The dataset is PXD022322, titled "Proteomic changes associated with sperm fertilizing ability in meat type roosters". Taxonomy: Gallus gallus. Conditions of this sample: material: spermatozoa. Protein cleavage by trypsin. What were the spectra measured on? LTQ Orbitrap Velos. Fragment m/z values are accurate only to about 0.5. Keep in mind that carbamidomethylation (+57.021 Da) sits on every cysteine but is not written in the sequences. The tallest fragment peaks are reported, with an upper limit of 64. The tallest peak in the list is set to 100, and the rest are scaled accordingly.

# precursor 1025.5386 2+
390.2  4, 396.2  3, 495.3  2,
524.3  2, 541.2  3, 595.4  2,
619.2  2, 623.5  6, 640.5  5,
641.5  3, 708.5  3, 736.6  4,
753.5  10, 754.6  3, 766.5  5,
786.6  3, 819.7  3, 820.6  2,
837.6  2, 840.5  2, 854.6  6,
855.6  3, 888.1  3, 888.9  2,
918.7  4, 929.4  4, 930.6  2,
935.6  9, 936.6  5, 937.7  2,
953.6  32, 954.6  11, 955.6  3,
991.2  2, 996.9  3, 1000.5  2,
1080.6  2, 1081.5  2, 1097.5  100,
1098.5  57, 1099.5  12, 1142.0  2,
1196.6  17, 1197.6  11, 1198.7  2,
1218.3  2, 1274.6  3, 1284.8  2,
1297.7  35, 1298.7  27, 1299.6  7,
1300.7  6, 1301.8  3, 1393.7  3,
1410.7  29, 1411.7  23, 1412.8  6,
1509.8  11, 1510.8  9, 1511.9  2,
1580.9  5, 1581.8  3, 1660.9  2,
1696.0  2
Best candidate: KVQNAVITVPAYFNDSQR, near certain
Chemical formula: C91H144N26O28; Backbone bonds with an ion: 11 of 17; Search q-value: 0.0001; Neutral mass: 2049.063 Da; Stretches of unproven order: K1-N4, N14-D15, S16-R18
Peaks accounted for: 390.2 [y3] | 619.2 [y5] | 766.5 [y6] | 929.4 [y7] | 1000.5 [y8] | 1097.5 [y9] | 1196.6 [y10] | 1297.7 [y11] | 1410.7 [y12] | 1509.8 [y13] | 1580.9 [y14] | 640.5 [b6] | 753.5 [b7] | 854.6 [b8] | 953.6 [b9] | 1284.8 [b12] | 1660.9 [b15] | 1080.6 [y9-NH3] | 1393.7 [y12-NH3] | 524.3 [b5-NH3] | 623.5 [b6-NH3] | 736.6 [b7-NH3] | 837.6 [b8-NH3] | 935.6 [b9-H2O] | 641.5 [b6 13C] | 754.6 [b7 13C] | 855.6 [b8 13C] | 930.6 [y7 13C] | 954.6 [b9 13C] | 1098.5 [y9 13C] | 1197.6 [y10 13C] | 1298.7 [y11 13C] | 1411.7 [y12 13C] | 1510.8 [y13 13C] | 1581.8 [y14 13C]